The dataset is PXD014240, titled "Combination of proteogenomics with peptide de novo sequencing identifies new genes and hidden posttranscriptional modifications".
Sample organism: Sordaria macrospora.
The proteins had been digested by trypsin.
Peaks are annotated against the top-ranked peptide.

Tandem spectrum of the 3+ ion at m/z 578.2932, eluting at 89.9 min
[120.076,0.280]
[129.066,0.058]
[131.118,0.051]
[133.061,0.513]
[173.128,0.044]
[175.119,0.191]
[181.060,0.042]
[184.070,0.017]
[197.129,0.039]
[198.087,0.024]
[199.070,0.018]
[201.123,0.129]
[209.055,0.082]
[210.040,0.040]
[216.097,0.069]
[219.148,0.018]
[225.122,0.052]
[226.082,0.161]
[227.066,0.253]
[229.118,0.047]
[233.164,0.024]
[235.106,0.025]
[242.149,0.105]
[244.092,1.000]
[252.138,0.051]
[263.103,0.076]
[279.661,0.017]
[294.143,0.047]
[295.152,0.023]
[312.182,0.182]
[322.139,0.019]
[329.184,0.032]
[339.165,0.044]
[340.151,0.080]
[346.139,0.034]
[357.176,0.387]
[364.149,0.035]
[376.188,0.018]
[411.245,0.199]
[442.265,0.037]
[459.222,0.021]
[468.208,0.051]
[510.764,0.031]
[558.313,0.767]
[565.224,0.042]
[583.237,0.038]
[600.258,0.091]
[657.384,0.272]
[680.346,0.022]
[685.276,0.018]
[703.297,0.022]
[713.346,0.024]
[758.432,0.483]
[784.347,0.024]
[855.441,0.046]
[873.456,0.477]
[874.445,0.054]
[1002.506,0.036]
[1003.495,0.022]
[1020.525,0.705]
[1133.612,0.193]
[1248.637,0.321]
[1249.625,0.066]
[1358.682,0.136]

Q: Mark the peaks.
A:
173.128  internal TV-CO
175.119  y1
201.123  internal TV
216.097  a2
226.082  b2-H2O
227.066  b2-NH3
229.118  internal DI
235.106  internal FD-CO
242.149  internal QI
244.092  b2
263.103  internal FD
279.661  y4 2+
295.152  y2-NH3
329.184  a3
339.165  b3-H2O
340.151  b3-NH3
346.139  internal FDT-H2O
357.176  b3
364.149  internal FDT
376.188  internal DIF
411.245  y3
468.208  b4-NH3
510.764  y8 2+
558.313  y4
583.237  b5-NH3
600.258  b5
657.384  y5
713.346  b6
758.432  y6
855.441  y7-H2O
873.456  y7
1002.506  y8-H2O
1003.495  y8-NH3
1020.525  y8
1133.612  y9
1248.637  y10
1358.682  y11-H2O

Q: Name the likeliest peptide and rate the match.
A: DQIQDIFDTVFVHR, probability 99%